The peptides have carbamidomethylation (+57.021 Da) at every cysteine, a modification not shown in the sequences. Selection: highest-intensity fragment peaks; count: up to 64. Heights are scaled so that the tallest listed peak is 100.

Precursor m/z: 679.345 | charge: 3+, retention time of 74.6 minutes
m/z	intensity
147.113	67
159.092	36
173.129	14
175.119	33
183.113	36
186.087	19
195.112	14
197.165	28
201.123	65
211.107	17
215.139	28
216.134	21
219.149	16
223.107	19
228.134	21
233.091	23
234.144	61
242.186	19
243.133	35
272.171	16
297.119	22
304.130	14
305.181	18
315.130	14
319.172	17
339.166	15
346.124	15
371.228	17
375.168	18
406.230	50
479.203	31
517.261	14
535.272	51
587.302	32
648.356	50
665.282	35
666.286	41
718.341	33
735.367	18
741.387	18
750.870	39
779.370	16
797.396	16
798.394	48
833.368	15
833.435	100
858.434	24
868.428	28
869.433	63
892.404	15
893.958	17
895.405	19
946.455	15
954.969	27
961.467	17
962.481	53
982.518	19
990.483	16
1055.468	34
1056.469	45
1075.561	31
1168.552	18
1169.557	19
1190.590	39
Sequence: KLETDMKDLEGQIETASK (99%)
Mods: none
Molecular formula: C85H146N22O33S
Monoisotopic mass: 2035.0143 Da
Bonds covered: 14 of 17
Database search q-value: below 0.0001
Neutral mass: 2035.013 Da
Order taken from the database: K1-L2, T4-D5, G11-Q12
Annotation:
147.113  y1
216.134  y2-H2O
234.144  y2
242.186  b2
297.119  int(EGQ-H2O)
305.181  y3
315.130  int(EGQ)
346.124  int(ETD)
371.228  b3
375.168  int(DMK)
406.230  y4
517.261  y5-H2O
535.272  y5
587.302  b5
648.356  y6
718.341  b6
833.435  y8
961.467  b8
962.481  y9
1075.561  y10
1190.590  y11
Probable second peptide in the scan: LNQENEHIYNLWCSGR [z=3] - y1 175.119, b2 228.134, y3 319.172, y4 479.203, y5 665.282, y7 892.404, y8 1055.468, y9 1168.552

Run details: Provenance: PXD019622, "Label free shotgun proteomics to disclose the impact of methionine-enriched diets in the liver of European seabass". Species of origin: Dicentrarchus labrax. The sample: material: liver; time: 85 days of feeding. Proteins were digested with trypsin. Instrument = Q Exactive.